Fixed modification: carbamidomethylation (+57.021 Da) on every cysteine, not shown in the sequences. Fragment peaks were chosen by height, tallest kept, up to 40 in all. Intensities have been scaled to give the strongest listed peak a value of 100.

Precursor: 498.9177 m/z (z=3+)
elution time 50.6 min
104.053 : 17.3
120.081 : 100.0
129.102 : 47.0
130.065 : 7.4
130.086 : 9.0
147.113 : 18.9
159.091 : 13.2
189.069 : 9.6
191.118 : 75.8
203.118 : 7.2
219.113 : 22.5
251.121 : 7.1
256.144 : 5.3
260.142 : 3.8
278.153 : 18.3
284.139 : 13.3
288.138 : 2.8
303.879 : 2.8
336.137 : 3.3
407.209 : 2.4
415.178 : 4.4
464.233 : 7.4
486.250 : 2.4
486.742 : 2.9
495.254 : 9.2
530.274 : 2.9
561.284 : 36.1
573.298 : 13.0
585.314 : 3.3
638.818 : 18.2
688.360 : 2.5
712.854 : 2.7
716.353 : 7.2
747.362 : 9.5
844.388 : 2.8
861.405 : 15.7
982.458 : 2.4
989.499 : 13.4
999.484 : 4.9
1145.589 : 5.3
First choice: AFMGVKNWPWMK
Confidence: secure
Calculated mass: 1493.7312 Da
Matched intensity: 90%
Cleavages seen: 9 of 11
Measured neutral mass: 1493.731 Da
Labelled peaks: 120.081: imm(F) | 191.118: a2 | 129.102: y1-H2O | 561.284: y4 | 219.113: b2 | 147.113: y1 | 278.153: y2 | 638.818: y10 2+ | 104.053: imm(M) | 861.405: y6 | 989.499: y7 | 284.139: internal-WP | 159.091: imm(W) | 573.298: y9 2+ | 189.069: internal-MG | 747.362: y5 | 495.254: y7 2+ | 130.086: y1-NH3 | 464.233: y3 | 256.144: internal-WP-CO | 1145.589: y9 | 415.178: internal-PWM | 260.142: y2-H2O | 336.137: internal-FMG | 486.742: y7-NH3 2+ | 288.138: internal-MGV

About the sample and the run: The sample was sourced from Homo sapiens. The sample: material: right atrium biopsy; clinical group: mitral valve regurgitation; fraction: 8. Proteins were proteolysed with trypsin. Note that the data were acquired on Q Exactive with HCD fragmentation.